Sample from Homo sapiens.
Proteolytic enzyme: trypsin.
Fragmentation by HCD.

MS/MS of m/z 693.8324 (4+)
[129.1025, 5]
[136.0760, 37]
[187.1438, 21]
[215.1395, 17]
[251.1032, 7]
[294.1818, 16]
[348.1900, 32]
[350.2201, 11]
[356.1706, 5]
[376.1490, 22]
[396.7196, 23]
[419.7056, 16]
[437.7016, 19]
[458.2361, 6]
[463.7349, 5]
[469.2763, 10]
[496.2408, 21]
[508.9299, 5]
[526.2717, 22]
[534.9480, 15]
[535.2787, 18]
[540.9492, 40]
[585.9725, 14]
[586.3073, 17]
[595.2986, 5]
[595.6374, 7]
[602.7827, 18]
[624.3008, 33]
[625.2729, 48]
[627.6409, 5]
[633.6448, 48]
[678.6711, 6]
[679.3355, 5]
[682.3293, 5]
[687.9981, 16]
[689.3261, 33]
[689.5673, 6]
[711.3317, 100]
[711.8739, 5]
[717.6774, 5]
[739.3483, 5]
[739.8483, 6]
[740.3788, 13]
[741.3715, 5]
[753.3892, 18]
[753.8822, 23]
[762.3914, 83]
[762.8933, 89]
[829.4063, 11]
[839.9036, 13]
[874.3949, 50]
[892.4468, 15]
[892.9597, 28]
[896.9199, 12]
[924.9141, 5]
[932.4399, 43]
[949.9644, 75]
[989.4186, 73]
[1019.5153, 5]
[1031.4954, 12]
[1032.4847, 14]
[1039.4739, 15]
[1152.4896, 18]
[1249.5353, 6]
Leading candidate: KPKDPEPPEKEFTPYDYSQSDFK [99%]
Mods: none
Monoisotopic mass: 2771.2966 Da
Matched intensity: 73%
Bonds covered: 12 of 22
Protein's organism: Homo sapiens
Precursor neutral mass: 2771.300 Da
Order not shown by the fragments: K1-D4, P5-E6, P8-F12, S20-D21, F22-K23
Peak labels:
mz,ion
711.3317,y6
762.8933,b13^2 13C
762.3914,b13^2
949.9644,b16^2
989.4186,y8
874.3949,y7
625.2729,y10^2
633.6448,b16^3
540.9492,b14^3
136.0760,Y immonium
624.3008,y5
689.3261,precursor-18^4
348.1900,b6^2
753.8822,b13-17^2
396.7196,b7^2
376.1490,PYD internal
496.2408,y4
437.7016,y7^2
1152.4896,y9
753.3892,b13-18^2
687.9981,b17^3
294.1818,y2
892.4468,b15^2
1039.4739,y17^2
1031.4954,b17^2
469.2763,b4
595.6374,b15^3 13C
251.1032,YS internal
1249.5353,y10
711.8739,b12^2
595.2986,b15^3
129.1025,y1-18
356.1706,y6^2